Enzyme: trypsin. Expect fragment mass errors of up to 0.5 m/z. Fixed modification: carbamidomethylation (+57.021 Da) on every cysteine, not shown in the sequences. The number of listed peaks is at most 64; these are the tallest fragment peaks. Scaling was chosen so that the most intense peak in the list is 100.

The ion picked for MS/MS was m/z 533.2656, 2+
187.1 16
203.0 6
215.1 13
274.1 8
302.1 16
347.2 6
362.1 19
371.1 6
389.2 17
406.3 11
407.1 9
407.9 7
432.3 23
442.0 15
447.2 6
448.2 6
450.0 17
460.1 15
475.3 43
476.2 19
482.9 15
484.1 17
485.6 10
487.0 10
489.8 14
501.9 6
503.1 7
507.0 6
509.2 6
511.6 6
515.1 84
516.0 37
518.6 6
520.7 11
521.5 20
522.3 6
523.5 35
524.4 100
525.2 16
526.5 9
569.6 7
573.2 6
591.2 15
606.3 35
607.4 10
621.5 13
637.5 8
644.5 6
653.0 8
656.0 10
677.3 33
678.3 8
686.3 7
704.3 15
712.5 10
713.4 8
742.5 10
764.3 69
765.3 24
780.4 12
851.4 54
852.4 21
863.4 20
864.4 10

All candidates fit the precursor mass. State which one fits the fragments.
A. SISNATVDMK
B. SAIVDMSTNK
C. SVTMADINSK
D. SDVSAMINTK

D - SDVSAMINTK. Looking at matched b and y ions, we get 1 for A, 4 for B, 2 for C and 14 for D.

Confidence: 99%
Peak assignments:
b2	203.0
a3	274.1
b3	302.1
y3	362.1
b4-H2O	371.1
b4	389.2
y8++	432.3
b5	460.1
y4	475.3
y9++	489.8
parent-H2O++	524.4
b6-H2O	573.2
b6	591.2
y5	606.3
y5 13C	607.4
y6	677.3
y6 13C	678.3
b7-H2O	686.3
b7	704.3
y7	764.3
y7 13C	765.3
y8	863.4
y8 13C	864.4